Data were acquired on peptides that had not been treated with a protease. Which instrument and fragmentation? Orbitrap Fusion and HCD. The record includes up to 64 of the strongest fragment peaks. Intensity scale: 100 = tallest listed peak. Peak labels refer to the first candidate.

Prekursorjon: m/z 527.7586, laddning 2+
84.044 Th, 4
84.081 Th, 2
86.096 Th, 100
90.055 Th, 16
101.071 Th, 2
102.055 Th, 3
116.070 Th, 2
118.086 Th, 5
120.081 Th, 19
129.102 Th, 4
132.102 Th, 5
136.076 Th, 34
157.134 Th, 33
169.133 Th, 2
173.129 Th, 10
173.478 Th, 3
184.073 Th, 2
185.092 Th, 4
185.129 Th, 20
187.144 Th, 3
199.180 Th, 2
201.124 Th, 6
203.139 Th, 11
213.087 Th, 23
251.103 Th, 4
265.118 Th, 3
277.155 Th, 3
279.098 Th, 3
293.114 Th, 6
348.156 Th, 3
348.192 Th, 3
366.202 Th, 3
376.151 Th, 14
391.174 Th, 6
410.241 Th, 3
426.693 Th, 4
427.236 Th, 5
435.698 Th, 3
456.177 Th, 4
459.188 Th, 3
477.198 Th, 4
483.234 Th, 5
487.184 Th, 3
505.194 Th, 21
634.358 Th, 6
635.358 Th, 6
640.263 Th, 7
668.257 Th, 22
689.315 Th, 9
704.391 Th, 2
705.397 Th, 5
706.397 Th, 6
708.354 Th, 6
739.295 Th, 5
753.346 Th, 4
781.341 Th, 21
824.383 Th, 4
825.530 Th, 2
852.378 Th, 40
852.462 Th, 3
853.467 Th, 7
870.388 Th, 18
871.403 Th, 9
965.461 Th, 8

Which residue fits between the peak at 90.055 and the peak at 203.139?
The match is leucine or isoleucine (L/I): gap 113.084, residue mass 113.084.

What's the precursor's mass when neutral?
1053.503 Da. Working: subtract the proton mass 1.00728 from the m/z, then multiply by 2.

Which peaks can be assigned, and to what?
ion	m/z
L/I immonium	86.096
b_7	852.378
Y immonium	136.076
a_2	157.134
int PD	213.087
int PDYEY	668.257
int PDYE	505.194
int PDYEYL	781.341
b_2	185.129
y_7	870.388
y_1	90.055
int PDY	376.151
y_2	203.139
b_6	689.315
b_8	965.461
int YE	293.114
int DY-CO	251.103
int PD-CO	185.092
a_7	824.383
int YEY	456.177
E-H2O immonium	84.044
int YE-CO	265.118
int YL	277.155
E immonium	102.055
y_3	366.202
int DY	279.098
y_3-H2O	348.192

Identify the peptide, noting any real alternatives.
ALPDYEYLA
Confidence: almost certain

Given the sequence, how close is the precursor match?
Against the calculated m/z of 527.7582, the error is +0.7 ppm.

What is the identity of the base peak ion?
m/z: 86.096 | Ion: L/I immonium | Description: the immonium ion of leucine or isoleucine